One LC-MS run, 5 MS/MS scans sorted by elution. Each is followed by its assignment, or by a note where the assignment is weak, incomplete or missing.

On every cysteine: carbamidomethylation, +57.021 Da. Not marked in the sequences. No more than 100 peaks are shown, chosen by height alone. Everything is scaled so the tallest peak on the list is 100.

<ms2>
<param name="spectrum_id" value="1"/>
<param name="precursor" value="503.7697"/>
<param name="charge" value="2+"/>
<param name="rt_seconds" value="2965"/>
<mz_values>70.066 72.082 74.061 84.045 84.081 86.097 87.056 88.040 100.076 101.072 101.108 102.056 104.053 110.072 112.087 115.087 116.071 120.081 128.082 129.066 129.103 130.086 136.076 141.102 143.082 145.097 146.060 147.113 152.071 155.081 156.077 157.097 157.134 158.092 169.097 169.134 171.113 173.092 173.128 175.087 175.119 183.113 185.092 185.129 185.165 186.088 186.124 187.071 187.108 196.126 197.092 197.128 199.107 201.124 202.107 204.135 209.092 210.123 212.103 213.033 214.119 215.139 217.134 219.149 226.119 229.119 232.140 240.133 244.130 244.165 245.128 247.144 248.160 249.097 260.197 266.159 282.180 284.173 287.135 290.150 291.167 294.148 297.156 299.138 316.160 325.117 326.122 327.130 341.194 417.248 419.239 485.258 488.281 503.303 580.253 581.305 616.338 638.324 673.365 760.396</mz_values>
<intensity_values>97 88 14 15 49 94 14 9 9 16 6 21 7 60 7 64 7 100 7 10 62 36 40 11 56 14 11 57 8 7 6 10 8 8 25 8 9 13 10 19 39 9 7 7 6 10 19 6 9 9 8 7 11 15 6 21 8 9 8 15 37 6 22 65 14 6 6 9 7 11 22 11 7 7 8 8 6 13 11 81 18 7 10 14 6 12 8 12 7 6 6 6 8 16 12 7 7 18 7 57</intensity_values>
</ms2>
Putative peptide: FVSNAALER
ID confidence: 65%
Measured neutral mass: 1005.525 Da
Labelled peaks:
72.082 → imm V
84.045 → imm E-H2O
86.097 → imm L/I
87.056 → imm N
102.056 → imm E
112.087 → imm R-NH3
120.081 → imm F
158.092 → y1-NH3
175.119 → y1
219.149 → a2
247.144 → b2
287.135 → y2-NH3
316.160 → b3-H2O
417.248 → y3
488.281 → y4
673.365 → y6
760.396 → y7

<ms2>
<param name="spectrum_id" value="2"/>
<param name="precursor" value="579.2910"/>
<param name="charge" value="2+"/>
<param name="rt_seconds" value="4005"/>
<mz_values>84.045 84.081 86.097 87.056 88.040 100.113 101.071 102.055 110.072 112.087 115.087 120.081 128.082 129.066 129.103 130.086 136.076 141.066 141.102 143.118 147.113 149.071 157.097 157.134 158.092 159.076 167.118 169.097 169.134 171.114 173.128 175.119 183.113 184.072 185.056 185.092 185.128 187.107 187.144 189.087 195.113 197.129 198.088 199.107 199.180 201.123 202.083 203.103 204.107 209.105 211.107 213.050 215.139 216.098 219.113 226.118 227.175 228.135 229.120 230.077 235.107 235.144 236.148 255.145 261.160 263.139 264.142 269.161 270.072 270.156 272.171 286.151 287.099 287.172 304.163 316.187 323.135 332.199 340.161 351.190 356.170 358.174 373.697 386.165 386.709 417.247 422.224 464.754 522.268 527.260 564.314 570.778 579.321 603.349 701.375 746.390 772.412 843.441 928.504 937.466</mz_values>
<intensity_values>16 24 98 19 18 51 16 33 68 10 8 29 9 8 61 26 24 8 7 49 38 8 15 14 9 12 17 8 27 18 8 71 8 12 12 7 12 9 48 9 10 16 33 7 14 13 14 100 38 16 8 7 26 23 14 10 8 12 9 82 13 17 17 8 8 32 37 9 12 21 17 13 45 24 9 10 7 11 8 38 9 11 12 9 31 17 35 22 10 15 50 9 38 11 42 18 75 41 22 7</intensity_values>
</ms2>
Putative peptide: NN[+0.9840]GVAHFLER
ID confidence: 98%
Modified residues: deamidation on N2
Elemental formula: C50H76N16O16
Error: +4.3 ppm
Intensity explained: 40%
Measured neutral mass: 1156.567 Da
Order not shown by the fragments: none
Labelled peaks:
84.045 → imm E-H2O
86.097 → imm L/I
87.056 → a1
102.055 → imm E
110.072 → imm H
112.087 → imm R-NH3
120.081 → imm F
158.092 → y1-NH3
175.119 → y1
202.083 → a2
213.050 → b2-NH3
228.135 → internal GVA
230.077 → b2
270.072 → b3-NH3
286.151 → y2-H2O
287.099 → b3
304.163 → y2
351.190 → y5(2+)
356.170 → internal AHF
358.174 → a4
386.165 → b4
386.709 → y6(2+)
417.247 → y3
464.754 → y8(2+)
522.268 → y9(2+)
527.260 → internal HFLE
564.314 → y4
570.778 → p-NH3(2+)
701.375 → y5
772.412 → y6
928.504 → y8

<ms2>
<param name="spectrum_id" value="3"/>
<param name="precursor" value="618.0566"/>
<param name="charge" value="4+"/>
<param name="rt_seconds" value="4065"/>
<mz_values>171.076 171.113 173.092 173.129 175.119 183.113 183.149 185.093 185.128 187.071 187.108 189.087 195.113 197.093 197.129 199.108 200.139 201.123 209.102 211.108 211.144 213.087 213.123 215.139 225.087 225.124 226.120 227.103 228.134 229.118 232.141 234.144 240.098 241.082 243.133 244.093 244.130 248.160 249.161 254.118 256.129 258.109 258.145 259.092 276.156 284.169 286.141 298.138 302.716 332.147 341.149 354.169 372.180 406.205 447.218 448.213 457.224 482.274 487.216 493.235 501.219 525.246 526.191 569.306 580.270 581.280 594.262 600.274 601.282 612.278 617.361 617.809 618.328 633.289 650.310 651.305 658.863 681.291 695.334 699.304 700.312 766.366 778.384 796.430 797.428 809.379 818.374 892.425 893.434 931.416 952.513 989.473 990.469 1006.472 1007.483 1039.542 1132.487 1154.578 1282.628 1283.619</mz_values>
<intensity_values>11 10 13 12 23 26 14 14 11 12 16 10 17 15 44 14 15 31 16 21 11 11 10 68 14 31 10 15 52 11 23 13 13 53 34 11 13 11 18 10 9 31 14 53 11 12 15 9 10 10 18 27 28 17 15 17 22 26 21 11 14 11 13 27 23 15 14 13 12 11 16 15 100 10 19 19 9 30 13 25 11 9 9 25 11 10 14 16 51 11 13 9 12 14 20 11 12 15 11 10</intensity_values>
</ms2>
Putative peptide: HATSQSSITSSVGADSGVNLSPTHK picked at isotope +1
ID confidence: 99%
Modified residues: none
Elemental formula: C101H166N32O40
Intensity explained: 25%
Measured neutral mass: 2468.197 Da (M+1 peak)
Order not shown by the fragments: H1-A2, T3-Q5, I8-T9, S10-V12, G13-A14, G17-V18, P22-T23, H24-K25
Labelled peaks:
209.102 → b2
226.120 → internal SVG-H2O
228.134 → y6(3+)
244.093 → internal GAD
244.130 → internal SVG
254.118 → b5-H2O(2+)
276.156 → y5-H2O(2+)
284.169 → y2
286.141 → internal SPT
341.149 → b7-H2O(2+)
448.213 → b9-H2O(2+)
457.224 → b9(2+)
482.274 → y4
525.246 → b5
569.306 → y5
594.262 → b6-H2O
612.278 → b6
681.291 → b7-H2O
699.304 → b7
700.312 → b7 13C
778.384 → y16(2+)
796.430 → y7
797.428 → y7 13C
952.513 → y9
1039.542 → y10
1154.578 → y11
1282.628 → y13

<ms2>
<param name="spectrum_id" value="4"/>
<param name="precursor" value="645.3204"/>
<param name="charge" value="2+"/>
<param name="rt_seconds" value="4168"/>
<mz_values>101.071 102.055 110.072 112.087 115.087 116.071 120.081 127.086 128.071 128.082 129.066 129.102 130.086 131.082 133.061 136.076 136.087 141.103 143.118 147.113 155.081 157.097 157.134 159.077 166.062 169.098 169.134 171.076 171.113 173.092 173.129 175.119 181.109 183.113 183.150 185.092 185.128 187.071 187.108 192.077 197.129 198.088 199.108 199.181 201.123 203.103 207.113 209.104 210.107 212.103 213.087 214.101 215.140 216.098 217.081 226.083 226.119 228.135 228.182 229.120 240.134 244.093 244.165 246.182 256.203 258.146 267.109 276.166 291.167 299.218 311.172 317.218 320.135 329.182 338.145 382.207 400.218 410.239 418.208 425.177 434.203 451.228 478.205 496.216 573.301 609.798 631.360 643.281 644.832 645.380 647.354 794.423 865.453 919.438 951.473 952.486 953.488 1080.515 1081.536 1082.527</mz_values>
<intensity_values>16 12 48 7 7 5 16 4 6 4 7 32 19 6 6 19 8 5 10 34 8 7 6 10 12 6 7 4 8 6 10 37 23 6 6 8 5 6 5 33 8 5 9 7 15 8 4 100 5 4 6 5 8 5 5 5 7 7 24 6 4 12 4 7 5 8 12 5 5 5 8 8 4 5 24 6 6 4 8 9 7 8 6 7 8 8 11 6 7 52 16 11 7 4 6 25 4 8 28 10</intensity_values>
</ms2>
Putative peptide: AHESAFPVP[+15.9949]YR
ID confidence: 65%
Other candidates: AHESAFP[+15.9949]VPYR [10%]
Measured neutral mass: 1288.626 Da
Labelled peaks (best match):
102.055 → imm E
110.072 → imm H
112.087 → imm R-NH3
120.081 → imm F
136.076 → imm Y
175.119 → y1
181.109 → a2
209.104 → b2
210.107 → b2 13C
320.135 → b3-H2O
338.145 → b3
425.177 → b4
434.203 → y3-NH3
451.228 → y3
478.205 → b5-H2O
496.216 → b5
609.798 → y10(2+)
643.281 → b6
647.354 → y5
794.423 → y6
865.453 → y7
952.486 → y8
953.488 → y8 13C
1081.536 → y9

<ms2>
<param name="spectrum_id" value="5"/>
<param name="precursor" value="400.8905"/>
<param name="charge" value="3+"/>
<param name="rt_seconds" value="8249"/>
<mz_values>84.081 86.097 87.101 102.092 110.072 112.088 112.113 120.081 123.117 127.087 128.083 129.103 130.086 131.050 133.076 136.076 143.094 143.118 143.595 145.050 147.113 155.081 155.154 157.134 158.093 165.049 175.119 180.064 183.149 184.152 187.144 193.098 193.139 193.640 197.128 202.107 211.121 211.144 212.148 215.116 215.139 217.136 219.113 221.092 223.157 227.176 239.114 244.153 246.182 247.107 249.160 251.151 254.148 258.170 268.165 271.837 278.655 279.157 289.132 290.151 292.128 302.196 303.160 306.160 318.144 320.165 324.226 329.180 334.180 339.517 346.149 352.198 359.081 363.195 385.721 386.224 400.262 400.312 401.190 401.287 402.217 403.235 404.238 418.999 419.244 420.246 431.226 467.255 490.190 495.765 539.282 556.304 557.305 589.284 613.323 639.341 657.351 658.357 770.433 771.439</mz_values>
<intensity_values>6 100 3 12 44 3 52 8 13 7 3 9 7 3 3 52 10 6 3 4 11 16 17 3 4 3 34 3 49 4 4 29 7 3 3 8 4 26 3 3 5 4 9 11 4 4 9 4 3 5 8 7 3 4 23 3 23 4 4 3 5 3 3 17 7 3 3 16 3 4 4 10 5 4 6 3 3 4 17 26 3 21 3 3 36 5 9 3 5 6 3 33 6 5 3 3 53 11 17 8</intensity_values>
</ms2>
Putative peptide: [+26.0157]-IAGYITHLMR
ID confidence: 85%
Modified residues: an acetaldehyde adduct on the N-terminus
Error: +1.0 ppm
Intensity explained: 71%
Measured neutral mass: 1199.650 Da
Order not shown by the fragments: I1-A2
Labelled peaks:
86.097 → imm L/I
87.101 → imm L/I 13C
110.072 → imm H
112.088 → imm R-NH3
112.113 → a1
136.076 → imm Y
158.093 → y1-NH3
175.119 → y1
183.149 → a2
184.152 → a2 13C
187.144 → internal IT-CO
193.098 → internal GY-CO
197.128 → internal IT-H2O
211.121 → internal TH-CO
211.144 → b2
212.148 → b2 13C
215.139 → internal IT
221.092 → internal GY
223.157 → internal HL-CO
239.114 → internal TH
251.151 → internal HL
268.165 → b3
278.655 → y4(2+)
279.157 → y4(2+) 13C
289.132 → y2-NH3
292.128 → internal AGY
306.160 → y2
329.180 → y5(2+)
352.198 → internal ITH
385.721 → y6(2+)
386.224 → y6(2+) 13C
403.235 → a4
404.238 → a4 13C
419.244 → y3
420.246 → y3 13C
431.226 → b4
467.255 → y7(2+)
495.765 → y8(2+)
539.282 → y4-NH3
556.304 → y4
557.305 → y4 13C
639.341 → y5-H2O
657.351 → y5
658.357 → y5 13C
770.433 → y6
771.439 → y6 13C

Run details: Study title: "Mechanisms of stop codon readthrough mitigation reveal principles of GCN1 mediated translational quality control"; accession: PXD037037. Species in the dataset: Caenorhabditis elegans and Homo sapiens. Peptides were produced with trypsin as the protease. The instrument in this experiment was Q Exactive HF; ions were fragmented by HCD.